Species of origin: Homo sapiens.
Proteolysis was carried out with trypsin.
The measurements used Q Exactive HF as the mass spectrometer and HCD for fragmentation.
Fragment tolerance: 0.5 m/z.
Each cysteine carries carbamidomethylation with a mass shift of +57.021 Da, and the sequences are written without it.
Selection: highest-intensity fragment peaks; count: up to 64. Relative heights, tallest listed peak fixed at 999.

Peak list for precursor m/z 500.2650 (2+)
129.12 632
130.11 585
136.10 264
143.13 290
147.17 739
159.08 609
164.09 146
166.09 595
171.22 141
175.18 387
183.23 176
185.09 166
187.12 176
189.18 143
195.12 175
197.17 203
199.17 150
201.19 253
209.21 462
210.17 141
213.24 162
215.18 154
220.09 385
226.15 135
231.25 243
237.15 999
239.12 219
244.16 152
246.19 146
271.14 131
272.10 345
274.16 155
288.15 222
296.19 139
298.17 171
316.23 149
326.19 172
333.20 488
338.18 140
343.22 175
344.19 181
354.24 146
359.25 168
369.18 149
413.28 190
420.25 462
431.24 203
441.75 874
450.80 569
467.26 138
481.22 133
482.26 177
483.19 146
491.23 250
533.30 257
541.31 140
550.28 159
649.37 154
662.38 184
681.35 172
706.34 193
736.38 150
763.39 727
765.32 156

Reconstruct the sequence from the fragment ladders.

Taking the precursor at m/z 500.2650 with its charge of 2+, we get a neutral mass of 998.515 Da.

Stepping through the y ions from the C-terminus, beginning from water plus a proton (19.018):
y1 147.17: +128.15 = K/Q
y2 333.20: +186.03 = W
y3 420.25: +87.05 = S
y4 533.30: +113.05 = L/I
y5 662.38: +129.08 = E
y6 763.39: +101.01 = T
MH+ - last y ion: 236.13 = maybe H + V; order not shown

b ions read from the N-terminal end; the starting point is a proton (1.007):
b2 237.15: +236.14 = maybe H + V; order not shown
b3 338.18: +101.03 = T
b4 467.26: +129.08 = E

Together the steps give <gap 236.14>TELSW(K/Q), with each open stretch written as its mass. L is written for L/I.

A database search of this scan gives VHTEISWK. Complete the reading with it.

VH accounts for the 236.14 gap (calc. 236.127).
Calculated mass 998.519 Da; observed 998.515 Da.

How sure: 99%
Labelled peaks: 237.15 [b2+] | 147.17 [y1+] | 763.39 [y6+] | 129.12 [y1-H2O+] | 159.08 [Imm-W] | 450.80 [y7++] | 333.20 [y2+] | 209.21 [a2+] | 420.25 [y3+] | 533.30 [y4+] | 491.23 [parent-H2O++] | 662.38 [y5+] | 649.37 [b6-H2O+] | 338.18 [b3+] | 467.26 [b4+]